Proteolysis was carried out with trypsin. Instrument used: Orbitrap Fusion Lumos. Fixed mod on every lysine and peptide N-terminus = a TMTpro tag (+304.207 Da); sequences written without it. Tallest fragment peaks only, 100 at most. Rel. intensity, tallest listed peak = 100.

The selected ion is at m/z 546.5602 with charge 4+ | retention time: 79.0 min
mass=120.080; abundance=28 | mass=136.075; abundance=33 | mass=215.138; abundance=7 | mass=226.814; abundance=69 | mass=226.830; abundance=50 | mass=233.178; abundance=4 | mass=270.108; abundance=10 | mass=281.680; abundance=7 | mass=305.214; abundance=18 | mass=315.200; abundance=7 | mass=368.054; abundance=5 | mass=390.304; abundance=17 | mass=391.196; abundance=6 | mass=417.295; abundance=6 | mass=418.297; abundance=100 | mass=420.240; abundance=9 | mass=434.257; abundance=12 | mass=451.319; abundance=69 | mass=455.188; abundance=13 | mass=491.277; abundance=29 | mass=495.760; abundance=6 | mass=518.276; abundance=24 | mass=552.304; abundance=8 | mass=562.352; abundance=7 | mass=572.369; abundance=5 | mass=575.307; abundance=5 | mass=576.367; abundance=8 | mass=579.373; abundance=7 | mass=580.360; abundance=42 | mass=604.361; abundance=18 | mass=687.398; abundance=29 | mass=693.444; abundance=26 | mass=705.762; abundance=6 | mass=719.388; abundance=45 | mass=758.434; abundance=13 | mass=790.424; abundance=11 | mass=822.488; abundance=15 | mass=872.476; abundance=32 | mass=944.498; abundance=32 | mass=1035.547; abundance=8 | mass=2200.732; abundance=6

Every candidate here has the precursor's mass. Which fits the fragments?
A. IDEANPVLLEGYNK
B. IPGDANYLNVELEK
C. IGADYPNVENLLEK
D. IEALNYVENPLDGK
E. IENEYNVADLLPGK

B, namely IPGDANYLNVELEK. Matched b and y ions by option: 3 for A, 10 for B, 5 for C, 2 for D and 3 for E.

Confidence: high, 99%
Matched peaks: 136.08 is imm. Y, 270.11 is int PGD, 281.68 is y2-18^2+, 305.21 is cleaved tag, 390.30 is a1, 391.20 is int NYL, 418.30 is b1, 451.32 is y1, 455.19 is int PGDAN, 562.35 is y2-18, 572.37 is b3, 580.36 is y2, 687.40 is b4, 693.44 is y3, 758.43 is b5, 822.49 is y4, 872.48 is b6, 1035.55 is b7